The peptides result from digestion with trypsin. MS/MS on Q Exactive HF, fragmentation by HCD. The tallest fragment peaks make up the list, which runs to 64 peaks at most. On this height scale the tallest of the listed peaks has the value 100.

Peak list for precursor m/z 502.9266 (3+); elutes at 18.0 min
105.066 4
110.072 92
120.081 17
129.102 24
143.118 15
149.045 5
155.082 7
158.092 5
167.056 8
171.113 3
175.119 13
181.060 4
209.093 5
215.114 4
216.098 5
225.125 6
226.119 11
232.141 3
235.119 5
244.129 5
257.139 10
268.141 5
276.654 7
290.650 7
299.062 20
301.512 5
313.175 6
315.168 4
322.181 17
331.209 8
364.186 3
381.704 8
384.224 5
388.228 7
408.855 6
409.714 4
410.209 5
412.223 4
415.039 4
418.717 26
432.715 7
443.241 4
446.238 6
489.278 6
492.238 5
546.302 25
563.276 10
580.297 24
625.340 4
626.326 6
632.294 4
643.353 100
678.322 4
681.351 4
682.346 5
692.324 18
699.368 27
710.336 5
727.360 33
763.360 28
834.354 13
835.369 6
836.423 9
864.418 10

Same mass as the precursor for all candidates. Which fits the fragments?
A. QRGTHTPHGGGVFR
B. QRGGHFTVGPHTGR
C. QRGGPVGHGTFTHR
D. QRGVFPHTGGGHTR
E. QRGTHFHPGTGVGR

E = QRGTHFHPGTGVGR.

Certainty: almost certain, 99%
Ion assignments:
ion	m/z
y1	175.119
y2	232.141
y3	331.209
y4	388.228
y5	489.278
y6	546.302
y7	643.353
y7 2+	322.181
b4	443.241
b5	580.297
b5 2+	290.650
b6	727.360
b6 2+	364.186
b7	864.418
b7 2+	432.715
y1-NH3	158.092
y2-NH3	215.114
y7-H2O	625.340
y7-NH3	626.326
y7-H2O 2+	313.175
y8-H2O 2+	381.704
y13-NH3 2+	681.351
b2-NH3	268.141
b5-NH3	563.276
b6-NH3	710.336
a6	699.368
a7	836.423
int. PG	155.082
int. GTG	216.098
int. HP	235.119
int. GTGV	315.168
int. PGTGV	412.223
imm(H)	110.072
imm(F)	120.081